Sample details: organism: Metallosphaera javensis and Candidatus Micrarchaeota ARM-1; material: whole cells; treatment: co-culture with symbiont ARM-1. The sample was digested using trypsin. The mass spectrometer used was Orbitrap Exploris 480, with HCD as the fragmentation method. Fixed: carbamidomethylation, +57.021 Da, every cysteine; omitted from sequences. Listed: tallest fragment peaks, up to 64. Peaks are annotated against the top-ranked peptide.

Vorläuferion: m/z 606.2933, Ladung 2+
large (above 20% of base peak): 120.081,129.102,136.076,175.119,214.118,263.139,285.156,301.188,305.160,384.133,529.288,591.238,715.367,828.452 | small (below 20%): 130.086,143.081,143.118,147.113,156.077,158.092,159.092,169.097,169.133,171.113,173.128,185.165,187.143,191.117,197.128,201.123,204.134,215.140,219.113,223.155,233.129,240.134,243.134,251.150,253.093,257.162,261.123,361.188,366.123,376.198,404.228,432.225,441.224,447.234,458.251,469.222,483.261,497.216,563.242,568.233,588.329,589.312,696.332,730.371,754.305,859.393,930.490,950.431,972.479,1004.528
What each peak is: y(1)-NH3 at 158.092, imm. W at 159.092, y(1) at 175.119, b(3)-H2O at 366.123, b(3) at 384.133, y(3)-NH3 at 441.224, y(3) at 458.251, a(4) at 469.222, y(7)²⁺ at 483.261, b(4) at 497.216, y(4) at 529.288, y(5) at 715.367, y(6) at 828.452
Ranking:
* MDHLWAPWR [high, 99%]
Chemical formula: C57H78N16O12S | Matched intensity: 33% | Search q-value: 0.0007 | Order not shown by the fragments: M1-D2, P7-W8